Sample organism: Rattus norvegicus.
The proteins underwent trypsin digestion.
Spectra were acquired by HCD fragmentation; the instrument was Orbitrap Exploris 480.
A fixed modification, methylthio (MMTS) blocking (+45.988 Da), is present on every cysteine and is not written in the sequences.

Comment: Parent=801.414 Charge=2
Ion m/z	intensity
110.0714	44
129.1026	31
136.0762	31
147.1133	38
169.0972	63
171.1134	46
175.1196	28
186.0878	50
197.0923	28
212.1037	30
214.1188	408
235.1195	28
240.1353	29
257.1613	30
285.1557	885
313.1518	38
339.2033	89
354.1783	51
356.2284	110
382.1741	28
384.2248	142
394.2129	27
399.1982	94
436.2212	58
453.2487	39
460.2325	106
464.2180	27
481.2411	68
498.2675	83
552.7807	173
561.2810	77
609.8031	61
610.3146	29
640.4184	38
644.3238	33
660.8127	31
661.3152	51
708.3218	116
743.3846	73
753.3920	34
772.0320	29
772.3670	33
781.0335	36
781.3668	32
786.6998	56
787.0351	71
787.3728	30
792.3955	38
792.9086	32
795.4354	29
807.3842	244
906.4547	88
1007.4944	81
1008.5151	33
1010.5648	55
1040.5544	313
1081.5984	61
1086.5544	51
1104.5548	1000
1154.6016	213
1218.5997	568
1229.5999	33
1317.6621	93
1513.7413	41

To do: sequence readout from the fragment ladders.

Given a precursor m/z of 801.414 and a charge of 2+, the neutral mass equals 1600.813 Da.

y series, read from the C-terminus, beginning at water plus a proton (19.018):
y1 175.1196: +156.1018 = R
y ion 460.2325: +285.1129 = a stretch of undetermined residues
y ion 561.2810: +101.0485 = T
y ion 708.3218: +147.0408 = M(+15.99)
y ion 807.3842: +99.0624 = V
y ion 906.4547: +99.0705 = V
y ion 1007.4944: +101.0397 = T
y ion 1104.5548: +97.0604 = P
y ion 1218.5997: +114.0449 = N
y ion 1317.6621: +99.0624 = V
Delta mass, final y ion to intact peptide (MH+): 284.16 = perhaps Q + R (order unknown)

b ions: N-terminus first, starting mass one proton (1.007):
b2 214.1188: +213.1115 = perhaps G + R, or N + V (order unknown)
b3 285.1557: +71.0369 = A
b4 384.2248: +99.0691 = V
b5 498.2675: +114.0427 = N
b ion 795.4354: +297.1679 = a stretch of undetermined residues

So far the sequence reads <gap 213.1115>AVNPTVVM[+15.9949]T<gap 285.1129>R, with masses in place of the unread parts.

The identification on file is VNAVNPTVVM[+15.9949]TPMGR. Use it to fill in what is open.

The gap of 213.1115 is VN, calculated 213.111.
The gap of 285.1129 is PMG, calculated 285.115.
The whole peptide comes to 1600.807 Da, against 1600.813 measured.

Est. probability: 0.99
Fragment assignments: y1 175.1196 | y4 460.2325 | y5 561.2810 | y6 708.3218 | y7 807.3842 | y8 906.4547 | y9 1007.4944 | y10 1104.5548 | y10^2 552.7807 | y11 1218.5997 | y11^2 609.8031 | y12 1317.6621 | b2 214.1188 | b3 285.1557 | b4 384.2248 | b5 498.2675 | b8 795.4354 | y7-CH4SO 743.3846 | y10-CH4SO 1040.5544 | y11-CH4SO 1154.6016 | b2-NH3 197.0923 | b5-NH3 481.2411 | a3 257.1613 | a4 356.2284 | internal-AV 171.1134 | internal-NA 186.0878 | internal-NP 212.1037 | internal-NPT 313.1518 | internal-NAVN 399.1982